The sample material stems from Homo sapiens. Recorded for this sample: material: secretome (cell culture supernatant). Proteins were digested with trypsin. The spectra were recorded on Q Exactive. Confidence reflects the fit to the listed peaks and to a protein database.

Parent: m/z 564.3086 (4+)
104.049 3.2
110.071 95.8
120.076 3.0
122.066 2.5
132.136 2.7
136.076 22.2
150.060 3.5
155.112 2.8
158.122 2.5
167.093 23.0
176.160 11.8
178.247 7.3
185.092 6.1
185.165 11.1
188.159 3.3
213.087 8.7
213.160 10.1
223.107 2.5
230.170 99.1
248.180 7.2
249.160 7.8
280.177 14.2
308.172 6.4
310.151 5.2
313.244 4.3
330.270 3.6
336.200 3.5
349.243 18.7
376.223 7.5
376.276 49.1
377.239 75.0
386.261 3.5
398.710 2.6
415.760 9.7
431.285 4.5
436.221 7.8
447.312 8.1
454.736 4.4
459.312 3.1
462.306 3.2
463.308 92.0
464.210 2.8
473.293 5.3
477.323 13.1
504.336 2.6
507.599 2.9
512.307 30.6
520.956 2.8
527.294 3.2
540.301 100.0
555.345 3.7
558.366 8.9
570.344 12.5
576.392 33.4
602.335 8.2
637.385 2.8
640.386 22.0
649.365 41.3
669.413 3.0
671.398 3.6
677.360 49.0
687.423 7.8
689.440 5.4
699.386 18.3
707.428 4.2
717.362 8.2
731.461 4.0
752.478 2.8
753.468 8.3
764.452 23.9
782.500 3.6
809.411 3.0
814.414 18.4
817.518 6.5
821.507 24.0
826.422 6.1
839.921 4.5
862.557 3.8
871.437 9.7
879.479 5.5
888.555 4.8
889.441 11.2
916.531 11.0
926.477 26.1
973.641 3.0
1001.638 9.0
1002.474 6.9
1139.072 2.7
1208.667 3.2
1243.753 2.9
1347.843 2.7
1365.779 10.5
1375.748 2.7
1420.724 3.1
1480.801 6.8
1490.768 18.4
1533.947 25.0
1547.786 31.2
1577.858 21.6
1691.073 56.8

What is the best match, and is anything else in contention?
1. [TMT6plex]-FYHPDK[TMT6plex]EDGMLSK[TMT6plex]: 99%

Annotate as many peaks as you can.
imm H = 110.071; imm Y = 136.076; int. PD-CO = 185.092; int. PD = 213.087; cleaved tag = 230.170; a1 = 349.243; y1 = 376.276; b1 = 377.239; b5-H2O 2+ = 436.221; y2 = 463.308; int. DK[TMT6plex] = 473.293; a2 = 512.307; b2 = 540.301; int. PDK[TMT6plex] = 570.344; y3 = 576.392; int. DK[TMT6plex]E = 602.335; a3 = 649.365; b3 = 677.360; int. PDK[TMT6plex]E = 699.386; y4 = 707.428; int. DK[TMT6plex]ED = 717.362; y5 = 764.452; int. PDK[TMT6plex]ED = 814.414; b10 2+ = 839.921; b5-H2O = 871.437; y6 = 879.479; b5 = 889.441; y8 = 1365.779; b7 = 1375.748; y9 = 1480.801; b8 = 1490.768; b9 = 1547.786; y10 = 1577.858

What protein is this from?
Complement C3 (C3, Q2UVX4, Bos taurus), residues 1490 to 1502.

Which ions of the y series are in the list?
y1, y2, y3, y4, y5, y6, y8, y9 and y10.

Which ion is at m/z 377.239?
The signal at m/z 377.239 is annotated b1: the first residue (F), charge 1+.

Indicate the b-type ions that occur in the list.
b1, b2, b3, b5, b7, b8, b9 and b10.